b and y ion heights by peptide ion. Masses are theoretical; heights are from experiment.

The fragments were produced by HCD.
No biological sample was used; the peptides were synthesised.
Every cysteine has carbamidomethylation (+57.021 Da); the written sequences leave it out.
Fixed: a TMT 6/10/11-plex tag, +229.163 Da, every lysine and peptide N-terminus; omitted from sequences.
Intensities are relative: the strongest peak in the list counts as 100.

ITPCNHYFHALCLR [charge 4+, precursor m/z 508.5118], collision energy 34
175.119 | 33 <y1>
281.163 | 4 <y4++>
288.203 | 13 <y2>
316.681 | 5 <y5++>
343.254 | 32 <b1>
385.211 | 45 <y6++>
406.206 | 11 <y9+++>
444.302 | 95 <b2>
448.234 | 85 <y3>
458.745 | 9 <y7++>
467.231 | 38 <b9+++>
476.747 | 71 <b6++>
490.910 | 9 <b10+++>
540.276 | 15 <y8++>
558.279 | 63 <b7++>
561.318 | 100 <y4>
608.806 | 22 <y9++>
631.813 | 65 <b8++>
632.355 | 97 <y5>
665.827 | 9 <y10++>
700.343 | 19 <b9++>
701.385 | 17 <b4>
769.414 | 51 <y6>
794.369 | 8 <y12++>
815.428 | 22 <b5>
916.482 | 24 <y7>
1079.546 | 14 <y8>

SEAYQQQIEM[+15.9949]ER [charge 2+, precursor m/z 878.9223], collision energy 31
175.119 | 67 <y1>
317.202 | 33 <b1>
446.245 | 100 <b2>
451.197 | 50 <y3>
517.282 | 67 <b3>
580.240 | 17 <y4>
680.345 | 67 <b4>
808.404 | 83 <b5>
821.382 | 17 <y6>
936.462 | 50 <b6>
949.441 | 17 <y7>
1064.521 | 67 <b7>
1077.499 | 33 <y8>
1177.605 | 67 <b8>
1240.563 | 33 <y9>
1306.648 | 67 <b9>
1311.600 | 33 <y10>
1582.726 | 17 <b11>

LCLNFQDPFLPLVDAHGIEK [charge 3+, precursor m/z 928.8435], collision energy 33
343.254 | 14 <b1>
376.276 | 22 <y1>
406.745 | 33 <y5++>
442.264 | 17 <y6++>
499.777 | 11 <y7++>
503.285 | 14 <b2>
505.318 | 25 <y2>
549.311 | 11 <y8++>
616.369 | 11 <b3>
618.402 | 14 <y3>
654.380 | 100 <y10++>
675.424 | 78 <y4>
710.922 | 14 <y11++>
730.412 | 25 <b4>
812.483 | 33 <y5>
832.982 | 31 <y13++>
877.480 | 19 <b5>
883.520 | 19 <y6>
998.547 | 31 <y7>
1005.539 | 22 <b6>
1055.553 | 3 <b16++>
1084.064 | 6 <b17++>
1097.615 | 11 <y8>
1120.566 | 81 <b7>
1210.699 | 6 <y9>
1307.752 | 44 <y10>
1364.687 | 17 <b9>
1477.771 | 22 <b10>

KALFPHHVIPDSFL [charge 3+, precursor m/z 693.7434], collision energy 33
132.102 | 9 <y1>
279.170 | 11 <y2>
294.218 | 3 <b1++>
329.736 | 3 <b2++>
366.202 | 3 <y3>
386.278 | 8 <b3++>
459.812 | 20 <b4++>
508.339 | 6 <b5++>
576.868 | 100 <b6++>
578.282 | 40 <y5>
587.428 | 3 <b1>
645.398 | 93 <b7++>
691.366 | 7 <y6>
694.932 | 95 <b8++>
751.474 | 63 <b9++>
857.514 | 6 <b11++>
901.030 | 3 <b12++>
918.618 | 12 <b4>
974.564 | 2 <b13++>
1152.729 | 10 <b6>

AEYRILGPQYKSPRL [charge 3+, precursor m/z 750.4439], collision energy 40
301.207 | 70 <b1>
375.211 | 51 <b4++>
385.256 | 34 <y3>
430.250 | 100 <b2>
431.753 | 11 <b5++>
472.288 | 23 <y4>
593.313 | 27 <b3>
609.364 | 9 <y8++>
629.361 | 19 <b9++>
637.875 | 27 <y9++>
694.417 | 27 <y10++>
749.414 | 14 <b4>
750.959 | 43 <y11++>
862.498 | 14 <b5>
889.522 | 10 <b11++>
910.541 | 41 <y13++>
975.582 | 17 <b6>
981.564 | 49 <b13++>
1032.604 | 10 <b7>
1217.720 | 17 <y8>
1257.715 | 21 <b9>
1274.742 | 37 <y9>
1387.826 | 29 <y10>
1500.910 | 14 <y11>

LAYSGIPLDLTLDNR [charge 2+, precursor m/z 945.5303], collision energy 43
175.119 | 24 <y1>
289.162 | 100 <y2>
343.254 | 51 <b1>
404.189 | 4 <y3>
414.291 | 41 <b2>
517.273 | 3 <y4>
577.355 | 18 <b3>
618.321 | 3 <y5>
664.387 | 14 <b4>
721.408 | 40 <b5>
731.405 | 31 <y6>
834.492 | 17 <b6>
846.432 | 2 <y7>
1056.568 | 8 <y9>
1159.656 | 3 <b9>
1226.674 | 2 <y11>
1313.706 | 2 <y12>
1547.806 | 2 <y14>

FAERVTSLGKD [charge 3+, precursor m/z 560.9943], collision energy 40
134.045 | 3 <y1>
331.208 | 2 <y4++>
367.213 | 36 <b4++>
377.239 | 26 <b1>
416.748 | 3 <b5++>
448.276 | 36 <b2>
467.271 | 4 <b6++>
474.782 | 2 <y7++>
491.303 | 16 <y2>
510.787 | 6 <b7++>
548.324 | 100 <y3>
552.832 | 21 <y8++>
567.329 | 4 <b8++>
577.318 | 42 <b3>
595.840 | 3 <b9++>
617.354 | 2 <y9++>
652.872 | 17 <y10++>
661.408 | 34 <y4>
733.419 | 4 <b4>
748.440 | 37 <y5>
849.488 | 27 <y6>
948.556 | 13 <y7>
1190.673 | 3 <b9>

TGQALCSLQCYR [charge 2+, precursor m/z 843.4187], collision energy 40
175.119 | 92 <y1>
331.218 | 35 <b1>
338.182 | 19 <y2>
388.239 | 24 <b2>
498.213 | 14 <y3>
516.298 | 77 <b3>
587.335 | 100 <b4>
626.271 | 11 <y4>
739.356 | 11 <y5>
826.388 | 13 <y6>
860.450 | 38 <b6>
947.482 | 31 <b7>
986.418 | 18 <y7>
1060.566 | 10 <b8>
1099.502 | 15 <y8>
1170.539 | 20 <y9>
1355.620 | 18 <y11>
1511.718 | 7 <b11>

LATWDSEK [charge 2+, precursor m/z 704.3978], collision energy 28
343.254 | 84 <b1>
376.276 | 55 <y1>
414.291 | 61 <b2>
505.318 | 14 <y2>
515.339 | 43 <b3>
592.350 | 100 <y3>
701.418 | 10 <b4>
707.377 | 31 <y4>
816.445 | 62 <b5>
893.457 | 26 <y5>
903.477 | 8 <b6>
994.504 | 28 <y6>
1032.520 | 13 <b7>
1065.541 | 38 <y7>

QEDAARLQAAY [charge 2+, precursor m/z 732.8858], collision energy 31
182.081 | 13 <y1>
253.118 | 7 <y2>
358.229 | 27 <b1>
450.740 | 27 <b6++>
487.271 | 20 <b2>
571.312 | 27 <b8++>
602.298 | 87 <b3>
606.830 | 27 <b9++>
642.349 | 47 <b10++>
673.335 | 27 <b4>
744.373 | 20 <b5>
792.436 | 7 <y7>
863.473 | 100 <y8>
978.500 | 27 <y9>
1107.543 | 27 <y10>

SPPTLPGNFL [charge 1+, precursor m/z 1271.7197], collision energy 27
317.202 | 9 <b1>
547.287 | 16 <y5>
612.355 | 14 <b4>
660.372 | 4 <y6>
725.440 | 72 <b5>
822.492 | 1 <b6>
858.472 | 2 <y8>
879.514 | 2 <b7>
955.525 | 100 <y9>
993.557 | 7 <b8>
1140.625 | 7 <b9>

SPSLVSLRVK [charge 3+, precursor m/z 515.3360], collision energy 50
317.202 | 72 <b1>
372.768 | 3 <y4++>
376.276 | 64 <y1>
416.284 | 2 <y5++>
465.819 | 2 <y6++>
475.344 | 42 <y2>
501.287 | 100 <b3>
522.361 | 1 <y7++>
535.332 | 2 <b8++>
565.877 | 3 <y8++>
614.371 | 65 <b4>
631.445 | 1 <y3>
713.440 | 18 <b5>
744.529 | 2 <y4>
800.472 | 11 <b6>
831.561 | 7 <y5>
930.630 | 7 <y6>
1043.714 | 3 <y7>
1130.746 | 5 <y8>
1227.799 | 3 <y9>

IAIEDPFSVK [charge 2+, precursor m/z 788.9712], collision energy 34
343.254 | 29 <b1>
376.276 | 27 <y1>
414.291 | 28 <b2>
475.344 | 8 <y2>
527.375 | 20 <b3>
562.376 | 12 <y3>
656.418 | 14 <b4>
709.445 | 3 <y4>
771.445 | 86 <b5>
806.497 | 100 <y5>
868.498 | 1 <b6>
921.524 | 9 <y6>
1015.566 | 3 <b7>
1050.567 | 10 <y7>
1102.598 | 3 <b8>
1163.651 | 5 <y8>
1201.667 | 3 <b9>
1234.688 | 13 <y9>